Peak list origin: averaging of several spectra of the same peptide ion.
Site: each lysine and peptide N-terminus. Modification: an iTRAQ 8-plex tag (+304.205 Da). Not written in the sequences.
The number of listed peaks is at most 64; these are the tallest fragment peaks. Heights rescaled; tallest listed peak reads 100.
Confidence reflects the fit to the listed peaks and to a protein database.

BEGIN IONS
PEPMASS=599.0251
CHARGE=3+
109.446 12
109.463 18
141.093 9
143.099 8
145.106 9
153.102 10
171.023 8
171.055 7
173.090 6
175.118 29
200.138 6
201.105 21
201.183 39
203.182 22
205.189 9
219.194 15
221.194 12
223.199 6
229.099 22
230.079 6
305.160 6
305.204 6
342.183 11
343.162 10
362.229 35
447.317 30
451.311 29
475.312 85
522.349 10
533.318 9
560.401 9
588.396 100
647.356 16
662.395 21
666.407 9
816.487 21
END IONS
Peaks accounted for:
| m/z | ion |
|---|---|
| 201.11 | int PM-CO |
| 229.10 | int PM |
| 305.20 | cleaved tag |
| 342.18 | int IPM |
| 362.23 | b1 |
| 447.32 | a2 |
| 451.31 | y1 |
| 475.31 | b2 |
| 522.35 | y2 |
| 560.40 | a3 |
| 588.40 | b3 |
| 666.41 | y4 |
| 816.49 | b5 |
Best hit: GLIPMLAEGSAK
Confidence: near certain, 99%
PTMs: only the fixed ones
Formula: C66[13C]14H139N19[15N]2O22S
Backbone bonds with an ion: 7 of 11

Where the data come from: The analysed material came from Arabidopsis thaliana. Precursor fragmentation: HCD.